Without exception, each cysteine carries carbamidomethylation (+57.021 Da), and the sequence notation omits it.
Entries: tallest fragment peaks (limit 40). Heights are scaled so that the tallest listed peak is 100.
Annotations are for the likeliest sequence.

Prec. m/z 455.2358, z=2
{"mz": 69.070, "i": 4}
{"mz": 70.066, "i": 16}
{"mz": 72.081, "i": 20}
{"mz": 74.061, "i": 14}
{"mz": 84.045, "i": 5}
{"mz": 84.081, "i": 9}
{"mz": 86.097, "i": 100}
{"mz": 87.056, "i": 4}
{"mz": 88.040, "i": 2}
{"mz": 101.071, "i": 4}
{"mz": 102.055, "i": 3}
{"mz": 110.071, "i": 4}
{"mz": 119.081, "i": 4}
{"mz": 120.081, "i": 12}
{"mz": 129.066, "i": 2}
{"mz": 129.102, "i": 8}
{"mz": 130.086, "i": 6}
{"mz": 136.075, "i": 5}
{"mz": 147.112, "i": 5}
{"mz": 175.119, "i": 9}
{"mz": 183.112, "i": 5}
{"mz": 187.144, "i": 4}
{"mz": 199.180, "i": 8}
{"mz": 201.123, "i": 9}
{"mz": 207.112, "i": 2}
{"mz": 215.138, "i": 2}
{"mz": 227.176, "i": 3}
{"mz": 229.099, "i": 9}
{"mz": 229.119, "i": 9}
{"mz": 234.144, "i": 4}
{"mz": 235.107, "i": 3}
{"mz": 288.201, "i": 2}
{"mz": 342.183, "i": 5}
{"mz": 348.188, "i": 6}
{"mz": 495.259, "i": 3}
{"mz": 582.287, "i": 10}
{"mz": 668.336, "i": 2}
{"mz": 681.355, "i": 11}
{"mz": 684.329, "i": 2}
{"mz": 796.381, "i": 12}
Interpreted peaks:
147.112  y1
234.144  y2
348.188  y3
495.259  y4
582.287  y5
681.355  y6
796.381  y7
229.119  b2
129.102  y1-H2O
130.086  y1-NH3
201.123  a2
207.112  internal SF-CO
235.107  internal SF
72.081  immonium V
84.081  immonium K-NH3
86.097  immonium L/I
87.056  immonium N
88.040  immonium D
120.081  immonium F
Interpretation: IDVSFNSK
Estimated confidence: 0.99
Close rivals: none found
Mods: none
Molecular formula: C40H64N10O14
Calculated mass: 908.4603 Da
Mass error: -3.6 ppm
Matched intensity: 68%
Bond coverage: 7 of 7
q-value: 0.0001
Measured neutral mass: 908.457 Da
Order not fixed by the main ion series: none

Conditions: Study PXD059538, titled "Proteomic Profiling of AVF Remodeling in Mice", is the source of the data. In terms of species, the sample is from Mus musculus. Sample details: material: inferior vena cava tissue; time: postoperative day 7. Proteins were cut into peptides with trypsin. MS/MS acquired on Q Exactive HF.